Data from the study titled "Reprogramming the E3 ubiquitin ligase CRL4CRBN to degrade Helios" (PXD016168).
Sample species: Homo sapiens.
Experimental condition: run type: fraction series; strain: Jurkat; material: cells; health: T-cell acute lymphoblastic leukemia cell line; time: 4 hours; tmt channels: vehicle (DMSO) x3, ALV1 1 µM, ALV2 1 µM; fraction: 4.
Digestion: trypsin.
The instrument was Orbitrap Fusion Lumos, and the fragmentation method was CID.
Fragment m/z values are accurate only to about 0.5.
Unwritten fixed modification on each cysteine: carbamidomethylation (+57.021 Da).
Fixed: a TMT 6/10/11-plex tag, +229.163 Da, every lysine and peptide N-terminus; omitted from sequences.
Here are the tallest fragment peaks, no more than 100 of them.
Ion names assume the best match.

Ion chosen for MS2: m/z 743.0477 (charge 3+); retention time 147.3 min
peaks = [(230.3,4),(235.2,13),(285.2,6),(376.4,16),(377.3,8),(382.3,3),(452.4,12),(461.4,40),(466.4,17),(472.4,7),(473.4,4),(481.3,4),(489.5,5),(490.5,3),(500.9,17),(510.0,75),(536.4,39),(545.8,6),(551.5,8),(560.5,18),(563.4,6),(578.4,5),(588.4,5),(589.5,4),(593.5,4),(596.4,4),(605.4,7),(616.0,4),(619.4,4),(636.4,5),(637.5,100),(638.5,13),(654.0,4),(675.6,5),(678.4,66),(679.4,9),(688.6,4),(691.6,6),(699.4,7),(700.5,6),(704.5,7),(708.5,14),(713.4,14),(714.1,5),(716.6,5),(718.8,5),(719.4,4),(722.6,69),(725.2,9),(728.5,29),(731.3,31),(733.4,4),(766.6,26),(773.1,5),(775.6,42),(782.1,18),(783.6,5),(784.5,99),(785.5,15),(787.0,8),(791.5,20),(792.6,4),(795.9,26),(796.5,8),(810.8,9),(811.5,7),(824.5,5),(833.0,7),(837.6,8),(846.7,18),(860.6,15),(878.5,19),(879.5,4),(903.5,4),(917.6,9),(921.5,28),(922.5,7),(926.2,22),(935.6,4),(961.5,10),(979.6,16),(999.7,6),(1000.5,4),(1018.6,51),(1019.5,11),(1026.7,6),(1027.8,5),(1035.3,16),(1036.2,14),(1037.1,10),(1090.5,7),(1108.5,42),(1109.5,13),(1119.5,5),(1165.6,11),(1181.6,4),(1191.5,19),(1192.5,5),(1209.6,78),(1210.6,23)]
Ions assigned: 376.4 [y1 +K], 536.4 [y2 +C], 637.5 [y3 +T], 784.5 [y4 +F], 921.5 [y5 +H], 461.4 [y5++], 1018.6 [y6 +P], 510.0 [y6++], 1119.5 [y7 +T], 560.5 [y7++], 675.6 [y9++ +TE], 775.6 [y11++ +LS], 833.0 [y12++ +D], 926.2 [y13++ +W], 563.4 [b2 +FW], 678.4 [b3 +D], 791.5 [b4 +L], 878.5 [b5 +S], 979.6 [b6 +T], 1108.5 [b7 +E], 1209.6 [b8 +T], 605.4 [b8++], 654.0 [b9++ +P], 722.6 [b10++ +H], 795.9 [b11++ +F], 846.7 [b12++ +T], 619.4 [y3-H2O], 903.5 [y5-H2O], 860.6 [b5-H2O], 961.5 [b6-H2O], 1191.5 [b8-H2O], 713.4 [b10-H2O++], 837.6 [b12-H2O++], 766.6 [y11-H2O++ or y4-H2O], 638.5 [y3 M+1], 679.4 [b3 M+1], 785.5 [y4 M+1], 792.6 [b4 M+1], 879.5 [b5 M+1], 922.5 [y5 M+1], 1019.5 [y6 M+1], 1109.5 [b7 M+1], 1192.5 [b8-H2O M+1], 1210.6 [b8 M+1]
Best candidate: FWDLSTETPHFTCK
Confidence in the match: near certain
Modifications: only the fixed ones | Elemental formula: C97[13C]8H153N21[15N]2O28S | Precursor error: +1.2 ppm | Intensity explained: 72% | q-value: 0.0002 | Protein's organism: Homo sapiens | Neutral mass: 2226.121 Da